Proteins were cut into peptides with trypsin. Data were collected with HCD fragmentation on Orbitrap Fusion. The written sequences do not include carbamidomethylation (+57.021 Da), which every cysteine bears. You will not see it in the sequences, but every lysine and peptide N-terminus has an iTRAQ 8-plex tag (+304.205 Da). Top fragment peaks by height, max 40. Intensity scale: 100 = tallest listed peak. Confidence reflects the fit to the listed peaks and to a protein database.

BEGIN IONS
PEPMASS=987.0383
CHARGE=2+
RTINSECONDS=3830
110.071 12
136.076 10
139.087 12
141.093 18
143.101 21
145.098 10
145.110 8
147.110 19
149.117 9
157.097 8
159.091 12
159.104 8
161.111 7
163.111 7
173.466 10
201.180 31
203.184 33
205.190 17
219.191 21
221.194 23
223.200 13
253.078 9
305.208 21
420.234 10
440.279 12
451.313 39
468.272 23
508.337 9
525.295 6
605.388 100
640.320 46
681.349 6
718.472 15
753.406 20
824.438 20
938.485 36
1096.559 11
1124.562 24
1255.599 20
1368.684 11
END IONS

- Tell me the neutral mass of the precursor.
  Computed: 1972.062 Da. Method: (m/z − 1.00728) × 2.

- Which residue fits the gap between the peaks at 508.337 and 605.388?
  For a gap of 97.051, the match is proline (P), with residue mass 97.053.

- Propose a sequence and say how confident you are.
  * YGDLANWMIPGK: confident

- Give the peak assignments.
  imm. Y (136.076) | imm. W (159.091) | a1 (440.279) | y1 (451.313) | b1 (468.272) | y2 (508.337) | b2 (525.295) | y3 (605.388) | b3 (640.320) | y4 (718.472) | b4 (753.406) | b5 (824.438) | b6 (938.485) | a7 (1096.559) | b7 (1124.562) | b8 (1255.599) | b9 (1368.684)